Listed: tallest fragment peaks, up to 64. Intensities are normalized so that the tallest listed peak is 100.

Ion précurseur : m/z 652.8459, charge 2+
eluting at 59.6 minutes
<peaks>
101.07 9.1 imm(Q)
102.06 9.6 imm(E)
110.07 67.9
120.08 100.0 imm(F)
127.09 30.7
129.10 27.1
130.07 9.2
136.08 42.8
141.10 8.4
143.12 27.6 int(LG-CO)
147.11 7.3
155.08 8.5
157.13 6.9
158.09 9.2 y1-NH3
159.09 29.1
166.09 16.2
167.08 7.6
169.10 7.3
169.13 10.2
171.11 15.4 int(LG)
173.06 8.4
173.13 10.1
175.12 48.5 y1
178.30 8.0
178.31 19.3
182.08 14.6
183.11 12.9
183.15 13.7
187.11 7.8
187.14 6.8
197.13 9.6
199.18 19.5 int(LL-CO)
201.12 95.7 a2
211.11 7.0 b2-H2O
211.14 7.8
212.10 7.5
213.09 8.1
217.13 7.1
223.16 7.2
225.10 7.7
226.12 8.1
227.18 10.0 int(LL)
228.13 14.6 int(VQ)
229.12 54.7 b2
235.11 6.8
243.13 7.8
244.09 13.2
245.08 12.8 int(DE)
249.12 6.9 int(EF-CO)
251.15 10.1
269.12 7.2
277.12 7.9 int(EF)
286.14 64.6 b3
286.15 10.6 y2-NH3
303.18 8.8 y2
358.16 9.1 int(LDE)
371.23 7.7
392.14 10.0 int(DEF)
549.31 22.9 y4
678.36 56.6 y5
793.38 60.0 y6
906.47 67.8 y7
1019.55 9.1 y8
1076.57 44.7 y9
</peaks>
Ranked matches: {"DLGLLDEFVQR": "99%"}
Modified residues: none; Formula: C58H93N15O19; Calculated mass: 1303.6772 Da; Error: +0.0 ppm; Intensity explained: 62%; Bonds covered: 8 of 10; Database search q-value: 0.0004; Taxon: Scylla paramamosain; Order not fixed by the main ion series: D1-L2, F8-V9

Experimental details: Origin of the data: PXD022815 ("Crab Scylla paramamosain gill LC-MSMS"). Sample source (organism): Scylla paramamosain. Protease used: trypsin. The mass spectrometer used was Orbitrap Fusion Lumos, with HCD as the fragmentation method.